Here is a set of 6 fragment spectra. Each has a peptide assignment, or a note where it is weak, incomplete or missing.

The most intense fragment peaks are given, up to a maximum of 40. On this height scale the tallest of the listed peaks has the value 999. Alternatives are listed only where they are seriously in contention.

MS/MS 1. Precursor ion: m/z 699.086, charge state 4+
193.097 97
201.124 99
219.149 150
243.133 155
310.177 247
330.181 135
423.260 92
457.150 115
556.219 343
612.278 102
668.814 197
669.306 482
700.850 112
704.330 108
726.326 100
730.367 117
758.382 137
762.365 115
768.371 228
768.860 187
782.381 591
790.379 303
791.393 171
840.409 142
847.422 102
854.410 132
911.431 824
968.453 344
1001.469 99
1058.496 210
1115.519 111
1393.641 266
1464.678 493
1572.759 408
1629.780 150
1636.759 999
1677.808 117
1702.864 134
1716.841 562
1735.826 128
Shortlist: no confident match
Precursor neutral mass: 2792.315 Da

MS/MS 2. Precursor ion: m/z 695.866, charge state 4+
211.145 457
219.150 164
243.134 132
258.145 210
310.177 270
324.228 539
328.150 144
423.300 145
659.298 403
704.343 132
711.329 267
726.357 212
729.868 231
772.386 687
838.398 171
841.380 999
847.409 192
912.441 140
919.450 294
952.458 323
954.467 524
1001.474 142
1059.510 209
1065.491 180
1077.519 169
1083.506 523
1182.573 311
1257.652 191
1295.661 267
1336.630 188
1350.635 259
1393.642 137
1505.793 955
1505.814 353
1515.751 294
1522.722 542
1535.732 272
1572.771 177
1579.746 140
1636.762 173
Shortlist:
1) LSSDLHNAVVAQNEKYIKMDLDFK isolated at M+2, 40%
2) anything else, 60%
Precursor neutral mass: 2779.435 Da (M+2 peak)
Assignments: {"y12(2+)": 772.386, "b8": 838.398, "b9-H2O": 919.450}

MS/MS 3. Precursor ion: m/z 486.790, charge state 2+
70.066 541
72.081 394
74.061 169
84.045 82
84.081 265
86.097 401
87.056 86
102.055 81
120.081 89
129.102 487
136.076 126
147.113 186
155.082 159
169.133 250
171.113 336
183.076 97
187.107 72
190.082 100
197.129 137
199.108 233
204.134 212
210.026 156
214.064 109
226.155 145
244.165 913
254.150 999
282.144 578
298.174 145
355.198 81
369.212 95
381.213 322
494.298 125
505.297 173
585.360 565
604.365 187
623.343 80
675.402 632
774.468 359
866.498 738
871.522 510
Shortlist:
1) T(-h2o)LALSKTEK, 15%
2) TLALS(-h2o)KTEK, 5%
3) IEKKTEPK, 5%
4) anything else, 75%
Precursor neutral mass: 971.565 Da
Assignments for the leading candidate: {"T immonium": 74.061, "E-H2O immonium": 84.045, "K-NH3 immonium": 84.081, "L/I immonium": 86.097, "E immonium": 102.055, "y1-H2O": 129.102, "y1": 147.113, "a2": 169.133, "b2": 197.129, "y4": 505.297, "y8-H2O": 871.522}

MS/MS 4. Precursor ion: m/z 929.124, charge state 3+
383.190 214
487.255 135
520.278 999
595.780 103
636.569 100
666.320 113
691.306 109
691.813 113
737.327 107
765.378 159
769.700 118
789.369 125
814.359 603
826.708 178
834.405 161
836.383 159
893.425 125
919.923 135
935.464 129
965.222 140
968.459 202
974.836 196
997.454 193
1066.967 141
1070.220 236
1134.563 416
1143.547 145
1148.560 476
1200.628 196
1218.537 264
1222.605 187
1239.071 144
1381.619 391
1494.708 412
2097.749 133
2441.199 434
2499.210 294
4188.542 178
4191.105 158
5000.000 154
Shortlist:
1) HTIFGHVVSGMDNVN(deam)KIVQDDVMTK, 40%
2) HTIFGHVVSGMDN(deam)VNKIVQDDVMTK, 15%
3) HTIFGHVVSGMDNVNKIVQDDVMTK isolated at M+1, 5%
4) anything else, 40%
Either deamidation, or the instrument picked a heavier isotope.
Precursor neutral mass: 2784.350 Da
Assignments for the leading candidate: {"y6-NH3": 691.306, "y7": 836.383, "y8": 935.464, "b11-H2O": 1148.560, "b14": 1494.708}

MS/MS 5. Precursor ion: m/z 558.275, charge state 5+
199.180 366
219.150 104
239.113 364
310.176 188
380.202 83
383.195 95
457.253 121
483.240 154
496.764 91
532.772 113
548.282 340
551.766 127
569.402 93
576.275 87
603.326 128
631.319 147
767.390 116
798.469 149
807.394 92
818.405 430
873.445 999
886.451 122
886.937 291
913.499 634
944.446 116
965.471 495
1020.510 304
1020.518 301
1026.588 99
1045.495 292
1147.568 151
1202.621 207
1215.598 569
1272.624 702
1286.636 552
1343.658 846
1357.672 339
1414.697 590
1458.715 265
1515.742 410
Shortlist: none found
Precursor neutral mass: 2786.339 Da

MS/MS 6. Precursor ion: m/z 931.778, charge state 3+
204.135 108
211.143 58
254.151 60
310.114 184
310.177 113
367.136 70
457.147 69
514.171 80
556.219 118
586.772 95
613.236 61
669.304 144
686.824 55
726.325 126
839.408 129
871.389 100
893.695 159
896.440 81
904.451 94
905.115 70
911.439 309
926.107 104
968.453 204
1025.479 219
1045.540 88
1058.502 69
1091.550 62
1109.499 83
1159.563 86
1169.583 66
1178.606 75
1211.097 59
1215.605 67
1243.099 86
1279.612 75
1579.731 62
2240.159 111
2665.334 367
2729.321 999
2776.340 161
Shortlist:
1) TFVINTDSSGKGSFQFALTDEEWGR isolated at M+1, 35%
2) anything else, 65%
Precursor neutral mass: 2792.312 Da (M+1 peak)
Assignments: {"y9-H2O": 1058.502, "y20(2+)": 1109.499}

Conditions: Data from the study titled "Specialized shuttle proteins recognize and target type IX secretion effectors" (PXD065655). The sample material stems from Flavobacterium johnsoniae. The study asks which PorP/SprF-like shuttle proteins recognize Type B C-terminal domains (CTDs) of type IX secretion substrates in Flavobacterium johnsoniae. Strains producing sfGFP fused to various CTDs, or periplasmic sfGFP as a control, were cross-linked and anti-GFP pull-downs were analysed by label-free quantitative proteomics, with three biological replicates each injected three times. Enzyme used for proteolysis: trypsin. Instrument used: Q Exactive Plus. Fragment peaks have been charge-reduced to 1+ wherever their charge could be determined.